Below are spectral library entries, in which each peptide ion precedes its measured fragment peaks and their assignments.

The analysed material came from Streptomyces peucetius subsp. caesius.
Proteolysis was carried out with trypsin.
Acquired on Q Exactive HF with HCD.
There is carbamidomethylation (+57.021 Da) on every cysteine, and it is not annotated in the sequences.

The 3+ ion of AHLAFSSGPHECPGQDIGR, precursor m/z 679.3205
141.103 6
148.088 2
157.134 3 internal-LA-CO
164.082 4
166.061 14
169.098 3
175.119 12 y1
181.108 20 a2
185.128 3 internal-LA
192.077 31
207.114 4
209.104 100 b2
223.155 6 internal-HL-CO
232.140 7 y2
235.110 5
251.151 7 internal-HL
256.166 3
268.165 3
301.523 4
304.178 9 b3-H2O
314.218 3
322.188 31 b3
345.225 32 y3
350.183 5
383.215 2
393.225 5 b4
460.252 4 y4
551.788 3
584.761 4 y10++
595.251 3
611.334 3
611.844 6
633.293 5 y11++
645.325 3 y6
655.640 3 y18+++
656.310 3
662.312 3
670.327 4
705.316 5 y13++
742.388 31 y7
748.825 7 y14++
769.403 3
797.403 5
799.370 4
813.347 3
814.359 3
822.371 9 y15++
849.382 3
857.884 16 y16++
873.395 4
898.436 4
902.416 22 y8
914.426 11 y17++
926.433 3
972.458 3
973.390 3
1013.456 7 y9-H2O
1031.459 14 y9
1045.536 7
1126.550 3
1168.517 5 y10
1265.568 3 y11
1322.578 4
1496.649 3 y14
Conf.: 0.99

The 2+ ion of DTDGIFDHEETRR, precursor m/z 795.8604
110.072 6 imm. H
112.087 5 imm. R-NH3
129.102 9
136.076 11
143.118 4 internal-GI-CO
150.101 3
169.134 10
171.113 4 internal-GI
175.119 34 y1
189.086 4 a2
197.129 6
217.082 4 b2
265.119 7
268.165 3
283.139 3
293.114 3
301.505 10
359.194 3
371.122 3 b4-H2O
382.836 3
389.128 15 b4
401.155 3
405.697 6 y6-NH3++
409.454 3
414.210 100 y6++
432.265 4 y3
456.209 4
471.721 3 y7++
474.219 4 a5
484.205 4 b5-H2O
501.279 3
502.214 5 b5
545.253 5 y8++
561.315 6 y4
621.299 7 y10-H2O++
621.800 9 y10-NH3++
630.200 4
630.310 53 y10++
653.300 5
669.262 3
671.305 3
673.328 3 y5-NH3
729.335 7 y12-H2O++
729.834 7 y12-NH3++
738.349 36 y12++
739.340 6
764.844 3
767.374 3
786.856 11 parent-H2O++
787.351 21 parent-NH3++
809.397 4 y6-H2O
810.380 5 y6-NH3
827.418 17 y6
828.410 4
907.429 3
925.410 4 y7-NH3
942.430 3 y7
1029.483 3
1072.490 5 y8-NH3
1103.542 14
1159.448 5 b10
1416.582 4 b12
1417.624 3
1434.608 4
Conf.: 0.99